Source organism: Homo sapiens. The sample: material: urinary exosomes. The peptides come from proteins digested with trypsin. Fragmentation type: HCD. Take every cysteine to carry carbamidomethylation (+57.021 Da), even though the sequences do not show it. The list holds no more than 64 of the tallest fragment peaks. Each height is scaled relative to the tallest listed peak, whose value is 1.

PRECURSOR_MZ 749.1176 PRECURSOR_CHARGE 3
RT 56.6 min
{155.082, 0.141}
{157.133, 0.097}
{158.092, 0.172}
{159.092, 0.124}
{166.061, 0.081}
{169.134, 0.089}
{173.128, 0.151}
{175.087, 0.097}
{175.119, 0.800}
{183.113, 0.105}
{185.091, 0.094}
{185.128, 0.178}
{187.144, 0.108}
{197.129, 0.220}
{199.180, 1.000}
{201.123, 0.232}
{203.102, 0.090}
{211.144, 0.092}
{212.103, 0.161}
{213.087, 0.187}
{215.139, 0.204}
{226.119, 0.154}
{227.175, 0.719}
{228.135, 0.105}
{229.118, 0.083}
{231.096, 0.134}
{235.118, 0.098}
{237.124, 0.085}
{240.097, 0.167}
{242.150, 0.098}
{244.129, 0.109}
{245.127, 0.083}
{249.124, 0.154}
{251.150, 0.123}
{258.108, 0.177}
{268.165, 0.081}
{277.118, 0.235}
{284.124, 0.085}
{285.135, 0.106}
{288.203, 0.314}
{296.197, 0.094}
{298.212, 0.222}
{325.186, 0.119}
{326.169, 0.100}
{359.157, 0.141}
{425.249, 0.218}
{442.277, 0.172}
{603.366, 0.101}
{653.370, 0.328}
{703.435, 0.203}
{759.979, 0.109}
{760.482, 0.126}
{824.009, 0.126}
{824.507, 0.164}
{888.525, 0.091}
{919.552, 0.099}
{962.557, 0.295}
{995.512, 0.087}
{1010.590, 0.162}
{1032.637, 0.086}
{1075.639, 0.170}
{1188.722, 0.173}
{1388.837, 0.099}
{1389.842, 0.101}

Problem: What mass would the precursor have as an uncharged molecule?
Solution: 2244.331 Da, found by subtracting 1.00728 from the m/z and multiplying the difference by 3.

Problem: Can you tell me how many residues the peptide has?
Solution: A total of 21 residues.

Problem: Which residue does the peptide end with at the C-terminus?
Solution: The residue is arginine (R).

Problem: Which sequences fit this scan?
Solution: LLAATEQLTVLLGLRPNPGLR
Chance of being right: 99%

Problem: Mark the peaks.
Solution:
internal PG 155.082
internal LA-CO 157.133
y1-NH3 158.092
internal TV-CO 173.128
y1 175.119
internal TV-H2O 183.113
internal LA 185.128
internal LT-CO 187.144
internal LT-H2O 197.129
a2 199.180
internal TV 201.123
internal TE-CO 203.102
internal PN 212.103
internal TE-H2O 213.087
internal LT 215.139
internal AAT-H2O 226.119
b2 227.175
internal TE 231.096
internal EQ-H2O 240.097
internal QL 242.150
internal AAT 244.129
internal EQ 258.108
internal PGL 268.165
y2 288.203
b3 298.212
internal TEQ 359.157
y4-NH3 425.249
y4 442.277
y6 653.370
y13^2+ 703.435
y14^2+ 759.979
y14^2+ isotope 760.482
y15^2+ 824.009
y15^2+ isotope 824.507
y16^2+ 888.525
y9-NH3 962.557
y10-NH3 1075.639
y11-NH3 1188.722
y13-NH3 1388.837
y13-NH3 isotope 1389.842

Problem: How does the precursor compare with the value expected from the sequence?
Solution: Theory gives m/z 749.1179; the error is then -0.4 ppm.

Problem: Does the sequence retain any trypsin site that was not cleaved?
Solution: Zero.